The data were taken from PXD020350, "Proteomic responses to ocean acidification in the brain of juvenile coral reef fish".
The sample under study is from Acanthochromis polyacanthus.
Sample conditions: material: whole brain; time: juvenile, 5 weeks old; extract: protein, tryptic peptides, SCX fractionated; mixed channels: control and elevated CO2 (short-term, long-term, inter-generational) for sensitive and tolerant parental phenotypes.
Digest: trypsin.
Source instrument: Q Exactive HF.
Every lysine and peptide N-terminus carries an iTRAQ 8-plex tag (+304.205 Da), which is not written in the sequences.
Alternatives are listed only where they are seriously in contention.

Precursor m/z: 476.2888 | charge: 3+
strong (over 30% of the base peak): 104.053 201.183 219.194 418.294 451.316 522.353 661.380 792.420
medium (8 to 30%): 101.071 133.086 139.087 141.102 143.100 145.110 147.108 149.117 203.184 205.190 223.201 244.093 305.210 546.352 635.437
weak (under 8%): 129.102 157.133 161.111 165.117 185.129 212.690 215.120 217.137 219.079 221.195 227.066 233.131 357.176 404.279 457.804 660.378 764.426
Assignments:
101.071	imm(Q)
104.053	imm(M)
157.133	int LA-CO
185.129	int LA
244.093	int QD
305.210	cleaved tag
418.294	b1
451.316	y1
522.353	y2
546.352	b2
635.437	y3
661.380	b3
764.426	a4
792.420	b4
Candidate: LQDMLAK
Est. probability: 0.99
Mods: only the fixed ones
Molecular formula: C49[13C]14H111N15[15N]2O17S
Calculated mass: 1425.8475 Da
Explained intensity: 63%
Bonds covered: 6 of 6
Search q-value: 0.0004
Neutral mass: 1425.845 Da
Order not fixed by the main ion series: none